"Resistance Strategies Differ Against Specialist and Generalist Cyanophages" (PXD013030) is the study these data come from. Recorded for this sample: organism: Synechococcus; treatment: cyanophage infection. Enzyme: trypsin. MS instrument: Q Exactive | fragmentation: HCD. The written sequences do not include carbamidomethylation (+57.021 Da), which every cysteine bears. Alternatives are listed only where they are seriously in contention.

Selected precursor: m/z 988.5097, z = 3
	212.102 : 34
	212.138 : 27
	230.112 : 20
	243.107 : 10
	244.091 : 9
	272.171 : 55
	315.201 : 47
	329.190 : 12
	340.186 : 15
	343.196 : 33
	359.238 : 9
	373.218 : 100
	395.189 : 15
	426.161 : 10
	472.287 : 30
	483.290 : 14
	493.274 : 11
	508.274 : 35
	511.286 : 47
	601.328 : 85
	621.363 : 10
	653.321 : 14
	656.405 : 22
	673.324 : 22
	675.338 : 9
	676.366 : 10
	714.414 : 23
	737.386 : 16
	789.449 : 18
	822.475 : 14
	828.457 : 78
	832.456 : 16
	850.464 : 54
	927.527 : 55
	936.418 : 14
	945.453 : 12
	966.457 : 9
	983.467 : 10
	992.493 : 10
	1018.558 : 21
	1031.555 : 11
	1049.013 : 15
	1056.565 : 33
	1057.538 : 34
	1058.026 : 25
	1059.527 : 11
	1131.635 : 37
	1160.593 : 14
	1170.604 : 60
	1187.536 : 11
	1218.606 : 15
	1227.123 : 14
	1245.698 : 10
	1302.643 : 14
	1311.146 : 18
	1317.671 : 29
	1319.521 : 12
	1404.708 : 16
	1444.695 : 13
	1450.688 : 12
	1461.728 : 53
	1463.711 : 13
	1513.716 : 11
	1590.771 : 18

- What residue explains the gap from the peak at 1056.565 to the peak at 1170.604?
  Gap of 114.039 observed, consistent with residue mass 114.043 for asparagine (N).

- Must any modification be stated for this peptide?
  The answer is no.

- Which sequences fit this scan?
  1) ATGLPAPELPAINQEGSFNEVNIEVTPR - 99%

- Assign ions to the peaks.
  272.171  y2 +PR
373.218  y3 +T
472.287  y4 +V
601.328  y5 +E
714.414  y6 +I
828.457  y7 +N
927.527  y8 +V
1056.565  y9 +E
1170.604  y10 +N
1317.671  y11 +F
1404.708  y12 +S
1461.728  y13 +G
1590.771  y14 +E
1057.538  y19²⁺
1227.123  y22²⁺ +PEL
1311.146  y24²⁺ +PA
230.112  b3 +ATG
343.196  b4 +L
511.286  b6 +PA
737.386  b8 +PE
850.464  b9 +L
1018.558  b11 +PA
1131.635  b12 +I
1444.695  y13-NH3
1049.013  y19-NH3²⁺
1218.606  y22-NH3²⁺
1302.643  y24-NH3²⁺
212.102  b3-H2O
493.274  b6-H2O
832.456  b9-H2O
315.201  a4
483.290  a6
822.475  a9
243.107  int NQ
244.091  int NE
340.186  int PEL
395.189  int PAPE
508.274  int PAPEL
621.363  int PELPAI
653.321  int PAINQE

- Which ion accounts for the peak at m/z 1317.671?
  The signal at m/z 1317.671 is annotated y11: the last 11 residues (FNEVNIEVTPR), charge 1+.

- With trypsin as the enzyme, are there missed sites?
  Zero.